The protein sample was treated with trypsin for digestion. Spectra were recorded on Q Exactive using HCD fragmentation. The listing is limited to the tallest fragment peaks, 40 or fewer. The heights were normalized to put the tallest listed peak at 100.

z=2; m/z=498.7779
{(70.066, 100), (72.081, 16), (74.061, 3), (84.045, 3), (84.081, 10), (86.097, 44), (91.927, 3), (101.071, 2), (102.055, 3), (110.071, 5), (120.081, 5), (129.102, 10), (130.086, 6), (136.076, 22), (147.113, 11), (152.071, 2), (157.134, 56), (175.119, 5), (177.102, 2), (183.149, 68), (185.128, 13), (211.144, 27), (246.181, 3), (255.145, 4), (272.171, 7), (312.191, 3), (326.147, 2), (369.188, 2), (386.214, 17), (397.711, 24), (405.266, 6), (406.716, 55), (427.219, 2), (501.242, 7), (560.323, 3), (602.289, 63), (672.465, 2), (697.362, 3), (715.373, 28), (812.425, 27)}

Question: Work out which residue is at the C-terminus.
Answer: R = arginine.

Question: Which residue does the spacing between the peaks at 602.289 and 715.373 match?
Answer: gap=113.084; residue=leucine or isoleucine (L/I); residue mass=113.084

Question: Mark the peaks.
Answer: 175.119 (y1+ +R), 272.171 (y2+ +P), 386.214 (y3+ +N), 501.242 (y4+ +D), 602.289 (y5+ +T), 715.373 (y6+ +L), 812.425 (y7+ +P), 406.716 (y7++), 185.128 (b2+ +AI), 255.145 (y2-NH3+), 369.188 (y3-NH3+), 697.362 (y6-H2O+), 397.711 (y7-H2O++), 157.134 (a2+), 183.149 (internal-IP-CO), 211.144 (internal-IP), 312.191 (internal-PLT), 427.219 (internal-PLTD), 70.066 (Imm-P), 74.061 (Imm-T), 86.097 (Imm-L/I)

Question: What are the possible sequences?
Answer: AIPLTDNPR
Chance of being right: 99%

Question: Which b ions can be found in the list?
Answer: b2.

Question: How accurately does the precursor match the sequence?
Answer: +1.3 ppm, based on a calculated m/z of 498.7773.